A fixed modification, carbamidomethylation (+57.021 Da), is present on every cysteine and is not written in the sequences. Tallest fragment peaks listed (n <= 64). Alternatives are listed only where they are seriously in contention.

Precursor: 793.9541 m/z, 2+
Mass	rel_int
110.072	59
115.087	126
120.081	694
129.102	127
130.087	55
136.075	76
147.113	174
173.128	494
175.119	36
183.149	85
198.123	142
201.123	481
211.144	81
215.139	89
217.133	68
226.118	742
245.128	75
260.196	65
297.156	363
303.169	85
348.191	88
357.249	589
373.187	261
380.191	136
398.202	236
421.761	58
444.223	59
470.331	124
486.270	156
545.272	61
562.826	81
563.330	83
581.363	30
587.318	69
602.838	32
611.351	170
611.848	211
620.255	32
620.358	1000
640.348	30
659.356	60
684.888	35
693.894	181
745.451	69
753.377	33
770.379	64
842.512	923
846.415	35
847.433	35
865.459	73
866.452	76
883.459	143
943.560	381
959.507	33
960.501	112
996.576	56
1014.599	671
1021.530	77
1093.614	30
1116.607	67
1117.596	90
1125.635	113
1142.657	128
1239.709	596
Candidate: SLFPQATPFQLPLK 0.99
Formula: C77H119N17O19 | Calculated monoisotopic mass: 1585.8868 Da | Precursor mass error: +4.3 ppm | Bond coverage: 10 of 13 | From protein: Alpha-N-acetylneuraminide alpha-2,8-sialyltransferase (ST8SIA1, Q92185) | Residues: 123-136 | Measured neutral mass: 1585.894 Da | Residues the ladder does not order: S1-L2, P8-Q10
Identified fragments: imm(F) (120.081); y1-H2O (129.102); y1-NH3 (130.087); y1 (147.113); a2 (173.128); internal LP-CO (183.149); internal PQ-CO (198.123); b2 (201.123); internal LP (211.144); internal FP-CO (217.133); internal PQ (226.118); internal FP (245.128); y2 (260.196); internal PQA (297.156); b3 (348.191); y3 (357.249); internal FPQ (373.187); internal PQAT (398.202); y7++ (421.761); internal FPQA (444.223); y4 (470.331); internal LFPQ (486.270); y10-H2O++ (562.826); y10-H2O++ M+1 (563.330); y5-NH3 (581.363); y11-H2O++ (611.351); y11-NH3++ (611.848); y11++ (620.358); y12-H2O++ (684.888); y12++ (693.894); y7 (842.512); y8 (943.560); y9 (1014.599); y10-NH3 (1125.635); y10 (1142.657); y11 (1239.709)

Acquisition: The biological source of the sample is Homo sapiens. Spectra were acquired by HCD fragmentation.